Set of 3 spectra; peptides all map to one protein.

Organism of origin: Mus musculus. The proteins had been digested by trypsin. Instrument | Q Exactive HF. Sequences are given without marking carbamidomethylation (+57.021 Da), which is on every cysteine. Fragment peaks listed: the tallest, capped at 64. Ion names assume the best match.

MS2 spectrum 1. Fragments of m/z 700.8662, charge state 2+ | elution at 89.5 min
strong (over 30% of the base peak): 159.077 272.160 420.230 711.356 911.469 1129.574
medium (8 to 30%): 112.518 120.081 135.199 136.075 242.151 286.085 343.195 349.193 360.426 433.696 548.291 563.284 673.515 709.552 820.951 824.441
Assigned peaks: {"349.193": "y3 +MAK", "420.230": "y4 +A", "548.291": "y5 +Q", "711.356": "y6 +Y", "824.441": "y7 +L", "911.469": "y8 +S", "1129.574": "y10 +AF", "159.077": "b2 +TG", "272.160": "b3 +L", "343.195": "b4 +A", "242.151": "internal-GLA", "120.081": "Imm-F", "136.075": "Imm-Y"}
Candidate sequences: {"TGLAFSLYQAMAK": 0.99}

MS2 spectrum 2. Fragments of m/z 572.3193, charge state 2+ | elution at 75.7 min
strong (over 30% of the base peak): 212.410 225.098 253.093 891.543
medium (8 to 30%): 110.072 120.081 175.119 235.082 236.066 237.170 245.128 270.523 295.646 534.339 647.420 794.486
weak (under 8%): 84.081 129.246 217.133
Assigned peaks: {"175.119": "y1 +R", "534.339": "y4 +FLV", "647.420": "y5 +I", "794.486": "y6 +F", "891.543": "y7 +P", "253.093": "b2 +DH", "235.082": "b2-H2O", "225.098": "a2", "217.133": "internal-PF-CO", "245.128": "internal-PF", "110.072": "Imm-H", "120.081": "Imm-F"}
Candidate sequences: {"DHPFIFLVR": 0.99}

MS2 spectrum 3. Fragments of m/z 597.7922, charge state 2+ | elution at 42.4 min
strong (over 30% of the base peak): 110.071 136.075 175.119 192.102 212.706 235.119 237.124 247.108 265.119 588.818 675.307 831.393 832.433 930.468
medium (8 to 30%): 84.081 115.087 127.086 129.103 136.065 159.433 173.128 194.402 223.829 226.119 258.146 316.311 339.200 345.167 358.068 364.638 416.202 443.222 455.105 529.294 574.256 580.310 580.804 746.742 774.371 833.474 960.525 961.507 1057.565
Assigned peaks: {"175.119": "y1 +R", "443.222": "y3 +MH", "574.256": "y4 +M", "675.307": "y5 +T", "774.371": "y6 +V", "831.393": "y7 +G", "416.202": "y7 2+", "930.468": "y8 +V", "265.119": "b2 +YT", "247.108": "b2-H2O", "237.124": "a2", "258.146": "internal-TVG", "110.071": "Imm-H", "136.075": "Imm-Y"}
Candidate sequences: {"YTVGVTMMHR": 0.99}

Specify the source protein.
Serpin H1 (Serpinh1, P19324).

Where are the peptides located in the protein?
TGLAFSLYQAMAK (47-59), YTVGVTMMHR (229-238), DHPFIFLVR (384-392).

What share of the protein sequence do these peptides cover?
Of 417 residues, they cover 32 (8%).